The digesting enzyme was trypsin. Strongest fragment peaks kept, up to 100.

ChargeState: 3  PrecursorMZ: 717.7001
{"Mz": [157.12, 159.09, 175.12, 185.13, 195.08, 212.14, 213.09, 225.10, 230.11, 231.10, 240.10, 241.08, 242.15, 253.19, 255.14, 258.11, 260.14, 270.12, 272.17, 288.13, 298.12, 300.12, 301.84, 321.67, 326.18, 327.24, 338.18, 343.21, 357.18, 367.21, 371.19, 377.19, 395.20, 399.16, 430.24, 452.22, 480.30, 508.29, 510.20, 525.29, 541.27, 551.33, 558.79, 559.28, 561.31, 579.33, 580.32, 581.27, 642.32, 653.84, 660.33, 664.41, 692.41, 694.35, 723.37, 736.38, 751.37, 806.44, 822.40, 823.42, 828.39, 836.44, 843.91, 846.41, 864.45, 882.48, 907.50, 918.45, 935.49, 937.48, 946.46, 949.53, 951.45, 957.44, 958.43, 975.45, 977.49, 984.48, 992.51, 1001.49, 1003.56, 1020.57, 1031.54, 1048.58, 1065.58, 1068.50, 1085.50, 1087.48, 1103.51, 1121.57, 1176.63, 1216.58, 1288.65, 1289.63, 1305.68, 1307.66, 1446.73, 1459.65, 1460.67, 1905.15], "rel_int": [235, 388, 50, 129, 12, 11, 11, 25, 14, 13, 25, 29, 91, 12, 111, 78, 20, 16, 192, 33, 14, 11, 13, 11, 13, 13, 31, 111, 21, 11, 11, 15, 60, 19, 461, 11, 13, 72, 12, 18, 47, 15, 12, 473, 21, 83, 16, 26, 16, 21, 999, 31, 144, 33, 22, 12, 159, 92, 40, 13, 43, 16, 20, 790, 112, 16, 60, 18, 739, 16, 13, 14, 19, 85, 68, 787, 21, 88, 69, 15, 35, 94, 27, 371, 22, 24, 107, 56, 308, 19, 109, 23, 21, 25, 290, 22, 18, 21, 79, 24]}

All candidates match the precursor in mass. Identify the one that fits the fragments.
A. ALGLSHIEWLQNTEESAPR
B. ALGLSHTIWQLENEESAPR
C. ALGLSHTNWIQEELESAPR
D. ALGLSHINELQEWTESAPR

Answer: D
The matched b and y ions number 10 for A, 9 for B, 9 for C and 18 for D.

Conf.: secure
Assignments: 660.33 y6+; 846.41 y7+; 975.45 y8+; 935.49 b9+; 559.28 y5+; 430.24 y4+; 159.09 Imm-W; 1048.58 b10+; 1103.51 y9+; 1305.68 b12+; 272.17 y2+; 692.41 b7+; 185.13 b2+; 343.21 y3+; 255.14 y2-NH3+; 1176.63 b11+; 1085.50 y9-H2O+; 806.44 b8+; 242.15 b3+; 957.44 y8-H2O+; 579.33 b6+; 258.11 internal QE; 958.43 y8-NH3+; 907.50 a9+; 395.20 internal GLSH; 175.12 y1+; 541.27 y5-H2O+; 828.39 y7-H2O+; 288.13 internal WT; 338.18 internal LSH; 664.41 a7+; 1031.54 b10-NH3+; 225.10 internal SH; 240.10 internal QE-H2O; 357.18 internal INE; 561.31 b6-H2O+; 1288.65 b12-NH3+; 260.14 internal WT-CO; 270.12 internal WT-H2O; 642.32 y6-H2O+; 551.33 a6+; 230.11 internal QE-CO; 231.10 internal TE; 946.46 y16-H2O++; 321.67 y6-H2O++; 213.09 internal TE-H2O; 371.19 internal ELQ